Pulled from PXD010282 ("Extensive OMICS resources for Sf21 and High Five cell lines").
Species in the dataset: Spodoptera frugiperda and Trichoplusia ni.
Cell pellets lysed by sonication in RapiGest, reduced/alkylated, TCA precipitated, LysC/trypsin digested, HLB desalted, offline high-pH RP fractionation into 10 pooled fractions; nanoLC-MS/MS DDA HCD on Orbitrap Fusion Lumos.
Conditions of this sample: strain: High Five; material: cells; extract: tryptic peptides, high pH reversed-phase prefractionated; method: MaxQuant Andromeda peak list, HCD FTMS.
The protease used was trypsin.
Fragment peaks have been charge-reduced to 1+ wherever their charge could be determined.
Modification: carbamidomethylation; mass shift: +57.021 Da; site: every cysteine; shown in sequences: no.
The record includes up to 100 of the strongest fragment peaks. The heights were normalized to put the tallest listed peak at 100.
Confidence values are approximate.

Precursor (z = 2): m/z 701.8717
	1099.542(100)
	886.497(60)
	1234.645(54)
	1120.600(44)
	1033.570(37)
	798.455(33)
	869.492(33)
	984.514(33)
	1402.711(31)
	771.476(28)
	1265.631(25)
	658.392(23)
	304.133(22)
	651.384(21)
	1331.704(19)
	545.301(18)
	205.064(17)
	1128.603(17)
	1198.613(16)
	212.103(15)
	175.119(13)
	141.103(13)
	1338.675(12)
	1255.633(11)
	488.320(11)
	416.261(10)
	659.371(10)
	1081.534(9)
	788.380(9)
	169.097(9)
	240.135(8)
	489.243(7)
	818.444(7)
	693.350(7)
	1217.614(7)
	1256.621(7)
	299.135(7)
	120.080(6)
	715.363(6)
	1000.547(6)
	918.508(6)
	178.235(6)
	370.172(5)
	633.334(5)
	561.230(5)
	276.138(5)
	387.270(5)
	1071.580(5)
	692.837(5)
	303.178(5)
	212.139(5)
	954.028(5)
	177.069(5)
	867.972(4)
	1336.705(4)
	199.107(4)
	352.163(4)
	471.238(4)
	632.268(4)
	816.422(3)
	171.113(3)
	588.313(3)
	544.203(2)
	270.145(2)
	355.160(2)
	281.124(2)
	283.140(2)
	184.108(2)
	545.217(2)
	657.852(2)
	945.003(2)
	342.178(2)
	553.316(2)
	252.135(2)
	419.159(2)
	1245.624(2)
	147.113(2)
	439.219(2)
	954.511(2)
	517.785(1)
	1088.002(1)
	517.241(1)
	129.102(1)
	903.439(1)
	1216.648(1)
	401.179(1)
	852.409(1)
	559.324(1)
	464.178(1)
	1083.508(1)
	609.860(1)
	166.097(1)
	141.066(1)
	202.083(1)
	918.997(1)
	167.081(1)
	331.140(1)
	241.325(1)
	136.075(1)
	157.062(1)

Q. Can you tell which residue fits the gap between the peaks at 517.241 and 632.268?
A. The distance between the peaks is 115.027, which fits the residue mass of aspartate (D), 115.027.

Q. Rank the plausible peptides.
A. APNSFDIIELGAR, 0.99

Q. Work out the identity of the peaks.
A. 120.080: Imm-F; 141.103: a2; 169.097: b2; 175.119: y1; 281.124: internal-PNS-H2O; 283.140: b3; 299.135: internal-PNS; 303.178: y3; 342.178: a4; 352.163: b4-H2O; 370.172: b4; 416.261: y4; 464.178: internal-NSFD; 489.243: a5; 517.241: b5; 545.301: y5; 561.230: internal-PNSFD; 632.268: b6; 658.392: y6; 693.350: precursor-NH3++; 771.476: y7; 886.497: y8; 1033.570: y9; 1120.600: y10; 1217.614: y11-NH3; 1234.645: y11; 1331.704: y12

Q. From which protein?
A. Zinc finger FYVE domain-containing protein 26 homolog isoform X1 (LOC118275836, A0A9R0DQU3, Spodoptera frugiperda), residues 679 to 691 (shared; other genes: 2).

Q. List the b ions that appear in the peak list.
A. b2, b3, b4, b5 and b6.